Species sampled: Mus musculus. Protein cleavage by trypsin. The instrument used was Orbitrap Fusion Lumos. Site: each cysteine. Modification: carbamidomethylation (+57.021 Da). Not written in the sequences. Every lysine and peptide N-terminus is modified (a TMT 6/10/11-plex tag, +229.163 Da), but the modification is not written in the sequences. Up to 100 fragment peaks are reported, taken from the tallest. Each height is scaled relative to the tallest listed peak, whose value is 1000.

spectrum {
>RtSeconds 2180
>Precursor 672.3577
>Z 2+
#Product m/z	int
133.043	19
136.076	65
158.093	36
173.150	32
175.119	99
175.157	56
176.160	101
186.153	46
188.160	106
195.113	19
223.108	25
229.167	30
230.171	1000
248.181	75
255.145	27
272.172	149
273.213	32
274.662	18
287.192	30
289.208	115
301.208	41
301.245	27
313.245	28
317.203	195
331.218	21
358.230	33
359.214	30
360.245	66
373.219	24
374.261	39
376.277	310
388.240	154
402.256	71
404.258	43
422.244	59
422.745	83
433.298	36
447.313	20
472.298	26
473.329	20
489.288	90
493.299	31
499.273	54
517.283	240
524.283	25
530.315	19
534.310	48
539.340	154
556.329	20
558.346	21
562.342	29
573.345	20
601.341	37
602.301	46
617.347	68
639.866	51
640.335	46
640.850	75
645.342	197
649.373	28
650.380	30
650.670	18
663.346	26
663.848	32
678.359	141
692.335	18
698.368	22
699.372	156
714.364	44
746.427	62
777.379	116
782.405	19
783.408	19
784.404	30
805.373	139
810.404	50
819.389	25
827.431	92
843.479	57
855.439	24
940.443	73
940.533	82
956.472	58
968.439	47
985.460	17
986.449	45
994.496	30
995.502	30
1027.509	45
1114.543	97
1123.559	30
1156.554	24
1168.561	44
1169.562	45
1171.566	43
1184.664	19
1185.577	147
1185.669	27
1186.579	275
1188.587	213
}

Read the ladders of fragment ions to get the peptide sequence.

The precursor sits at m/z 672.3577 with charge 2+, so the neutral mass is 1342.701 Da.

y ladder as read from the C-terminus, with water plus a proton (19.018) as the base:
y1 376.277: +357.259 = K(+229.16)
y2 539.340: +163.063 = Y
y3 699.372: +160.032 = C(+57.02)
y4 827.431: +128.059 = Q
y5 956.472: +129.041 = E
y6 1027.509: +71.037 = A
MH+ minus the last y ion: 316.20 = S with the terminal +229.16

b ladder as read from the N-terminus, with a proton (1.007) as the base:
b1 317.203: +316.196 = S with the terminal +229.16
b2 388.240: +71.037 = A
b3 517.283: +129.043 = E
b4 645.342: +128.059 = Q
b5 805.373: +160.031 = C(+57.02)
b6 968.439: +163.066 = Y
MH+ less water exceeds the last b ion by 357.26, corresponding to K(+229.16)

SAEQCYK matches; calculated mass 1342.696 Da.

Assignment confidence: very strong, 99%
Annotation: y1 (376.28); y2 (539.34); y3 (699.37); y4 (827.43); y5 (956.47); y6 (1027.51); b1 (317.20); b2 (388.24); b3 (517.28); b4 (645.34); b5 (805.37); b6 (968.44); y4-NH3 (810.40); b3-H2O (499.27); a1 (289.21); a2 (360.25); a3 (489.29); a4 (617.35); a5 (777.38); a6 (940.44); prec-H2O 2+ (663.35); prec-NH3 2+ (663.85); imm. C(cam) (133.04); imm. Y (136.08); tag ion (230.17)